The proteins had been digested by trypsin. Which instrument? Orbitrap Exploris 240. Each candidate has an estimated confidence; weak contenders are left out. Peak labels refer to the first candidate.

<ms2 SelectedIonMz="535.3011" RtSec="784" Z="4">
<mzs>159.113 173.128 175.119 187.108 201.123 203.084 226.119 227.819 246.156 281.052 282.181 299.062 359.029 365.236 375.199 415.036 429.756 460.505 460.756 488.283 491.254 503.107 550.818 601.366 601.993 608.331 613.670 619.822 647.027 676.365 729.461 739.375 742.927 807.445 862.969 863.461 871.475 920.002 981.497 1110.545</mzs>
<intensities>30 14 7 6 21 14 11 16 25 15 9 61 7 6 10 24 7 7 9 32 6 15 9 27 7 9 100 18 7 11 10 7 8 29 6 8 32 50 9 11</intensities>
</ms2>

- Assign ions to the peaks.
  internal SV-CO = 159.113, a2 = 173.128, y1 = 175.119, internal SV = 187.108, b2 = 201.123, internal PQ = 226.119, y2 = 246.156, b3-H2O = 282.181, y6(2+) = 365.236, y3 = 375.199, y7(2+) = 429.756, y15(4+) = 460.505, y15(4+) isotope = 460.756, y4 = 488.283, y9(2+) = 550.818, y5 = 601.366, y10(2+) = 608.331, y15(3+) = 613.670, y6 = 729.461, internal PQEIRD = 739.375, y12(2+) = 742.927, y13(2+) = 807.445, y14-NH3(2+) = 862.969, y14(2+) = 871.475, y15(2+) = 920.002

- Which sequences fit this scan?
  LSVPQEIRDLEEKILEAR
Assignment confidence: 99%
Alternatives: none close